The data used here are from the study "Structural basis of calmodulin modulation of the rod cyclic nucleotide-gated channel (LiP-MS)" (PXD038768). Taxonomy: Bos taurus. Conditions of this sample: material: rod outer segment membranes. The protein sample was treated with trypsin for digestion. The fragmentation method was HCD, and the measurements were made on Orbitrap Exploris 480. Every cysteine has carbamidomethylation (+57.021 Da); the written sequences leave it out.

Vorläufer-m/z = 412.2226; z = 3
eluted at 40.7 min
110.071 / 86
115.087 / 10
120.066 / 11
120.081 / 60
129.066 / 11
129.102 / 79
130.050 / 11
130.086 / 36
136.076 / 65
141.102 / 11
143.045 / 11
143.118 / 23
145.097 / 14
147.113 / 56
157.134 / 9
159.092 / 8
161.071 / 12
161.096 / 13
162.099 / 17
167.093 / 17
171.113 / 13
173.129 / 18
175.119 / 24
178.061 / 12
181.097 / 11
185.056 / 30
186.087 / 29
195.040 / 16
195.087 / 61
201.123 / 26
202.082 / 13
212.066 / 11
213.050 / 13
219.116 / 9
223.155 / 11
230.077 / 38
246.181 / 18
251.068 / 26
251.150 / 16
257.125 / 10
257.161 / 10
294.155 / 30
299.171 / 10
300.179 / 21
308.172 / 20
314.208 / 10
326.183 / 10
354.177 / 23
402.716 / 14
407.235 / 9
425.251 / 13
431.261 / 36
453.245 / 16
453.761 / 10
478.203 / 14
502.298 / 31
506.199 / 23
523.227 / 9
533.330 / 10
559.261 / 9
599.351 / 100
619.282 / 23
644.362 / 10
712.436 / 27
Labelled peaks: 599.351: y7 | 110.071: immonium H | 129.102: y1-18 | 147.113: y1 | 230.077: b2 | 431.261: y5 | 130.086: y1-17 | 502.298: y6 | 294.155: internal VGH | 186.087: internal AGG | 712.436: y8 | 506.199: b5-17 | 619.282: b6-17 | 354.177: internal PAGGA | 300.179: y7^2 | 308.172: internal GHL | 246.181: y2 | 453.245: internal PAGGAV | 202.082: a2 | 425.251: y9^2 | 213.050: b2-17 | 212.066: b2-18 | 257.125: internal AGGA | 453.761: y10^2 | 523.227: b5
Putative peptide: DNVGHLPAGGAVK
Estimated confidence: 99%
PTMs: none
Calculated monoisotopic mass: 1233.6466 Da
Backbone bonds with an ion: 9 of 12
Organism: Bos taurus
Cleavage: one end was not made by the enzyme
Order not fixed by the main ion series: D1-N2, G9-A11